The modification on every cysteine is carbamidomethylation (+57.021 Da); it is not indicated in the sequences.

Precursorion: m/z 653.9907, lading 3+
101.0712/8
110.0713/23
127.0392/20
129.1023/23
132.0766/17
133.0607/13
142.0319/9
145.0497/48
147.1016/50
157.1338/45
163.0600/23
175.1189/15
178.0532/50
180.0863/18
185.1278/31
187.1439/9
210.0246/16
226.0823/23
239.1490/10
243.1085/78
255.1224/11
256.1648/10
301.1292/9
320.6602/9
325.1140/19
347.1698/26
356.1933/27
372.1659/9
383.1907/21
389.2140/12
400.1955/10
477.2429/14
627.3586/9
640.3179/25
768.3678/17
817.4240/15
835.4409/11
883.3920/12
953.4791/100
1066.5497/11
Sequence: ALAAQHAATLEDGAGGHGAGGK
Confidence: strong, 90%
Mods: none
Molecular formula: C81H130N28O29
Precursor error: -2.8 ppm
Bonds covered: 7 of 21
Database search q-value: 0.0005
Residues whose order the peaks leave open: A1-L2, A4-T9, L10-E11, G13-A14, G15-H17, G18-K22
Fragment matches:
101.0712/8 "immonium Q"
110.0713/23 "immonium H"
127.0392/20 "?"
129.1023/23 "y1-H2O+"
132.0766/17 "?"
133.0607/13 "?"
142.0319/9 "?"
145.0497/48 "?"
147.1016/50 "?"
157.1338/45 "a2+"
163.0600/23 "?"
175.1189/15 "?"
178.0532/50 "?"
180.0863/18 "?"
185.1278/31 "b2+"
187.1439/9 "?"
210.0246/16 "?"
226.0823/23 "?"
239.1490/10 "?"
243.1085/78 "GAGG internal"
255.1224/11 "y6-NH3++"
256.1648/10 "b3+"
301.1292/9 "?"
320.6602/9 "y8++"
325.1140/19 "?"
347.1698/26 "?"
356.1933/27 "?"
372.1659/9 "?"
383.1907/21 "?"
389.2140/12 "y5+"
400.1955/10 "?"
477.2429/14 "?"
627.3586/9 "?"
640.3179/25 "y8+"
768.3678/17 "y10+"
817.4240/15 "b9-H2O+"
835.4409/11 "b9+"
883.3920/12 "y11+"
953.4791/100 "?"
1066.5497/11 "?"

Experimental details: Sampled organism(s): Chlamydomonas reinhardtii. Experimental condition: strain: 21gr (CC-1690, mt+); genotype: wild type; material: cilia. The peptides come from proteins digested with trypsin. Run on Q Exactive HF, fragmented with HCD.